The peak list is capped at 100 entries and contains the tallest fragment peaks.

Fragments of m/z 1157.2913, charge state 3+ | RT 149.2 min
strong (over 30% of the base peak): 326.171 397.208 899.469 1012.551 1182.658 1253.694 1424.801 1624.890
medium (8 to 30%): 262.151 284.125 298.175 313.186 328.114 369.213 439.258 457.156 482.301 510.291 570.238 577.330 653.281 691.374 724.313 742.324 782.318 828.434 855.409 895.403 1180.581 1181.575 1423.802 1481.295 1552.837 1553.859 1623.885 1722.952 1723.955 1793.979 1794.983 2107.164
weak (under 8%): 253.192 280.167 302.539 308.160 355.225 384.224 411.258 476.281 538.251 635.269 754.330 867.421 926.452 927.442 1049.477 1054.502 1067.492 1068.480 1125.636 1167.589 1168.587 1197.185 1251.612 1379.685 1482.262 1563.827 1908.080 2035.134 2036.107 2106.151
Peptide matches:
  IAPDLPDDEITAIAQLAVAEGLAGIIAHNTTISR: good
  IAPDLPDDETIAIAQLAVAEGLAGIIAHNTTISR: speculative
Mods: none | Monoisotopic mass: 3468.8464 Da | Mass error: +1.6 ppm | Share of listed intensity explained: 76% | Bonds covered: 21 of 33
Matched peaks for the first candidate: 262.151 [y2+] | 280.167 [y5-H2O++] | 284.125 [int. APD] | 313.186 [int. IAQ] | 326.171 [int. PDL] | 328.114 [int. PDD] | 369.213 [a4+] | 384.224 [int. AIAQ] | 397.208 [b4+] | 457.156 [int. PDDE] | 476.281 [y4+] | 482.301 [a5+] | 510.291 [b5+] | 538.251 [int. PDLPD] | 570.238 [int. PDDEI] | 577.330 [y5+] | 653.281 [int. PDLPDD] | 691.374 [y6+] | 828.434 [y7+] | 899.469 [y8+] | 1012.551 [y9+] | 1125.636 [y10+] | 1180.581 [b11+] | 1181.575 [b11+ iso1] | 1182.658 [y11+] | 1251.612 [b12+] | 1253.694 [y12+] | 1423.802 [y14+] | 1424.801 [y14+ iso1] | 1552.837 [y15+] | 1623.885 [y16+] | 1624.890 [y16+ iso1] | 1722.952 [y17+] | 1723.955 [y17+ iso1] | 1793.979 [y18+] | 2035.134 [y20+] | 2106.151 [y21+]

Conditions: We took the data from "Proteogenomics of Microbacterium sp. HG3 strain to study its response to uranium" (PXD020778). Organism: Microbacterium sp. Experimental condition: strain: HG3. Proteins were subjected to digestion with trypsin. Mass spectrometer: Q Exactive HF.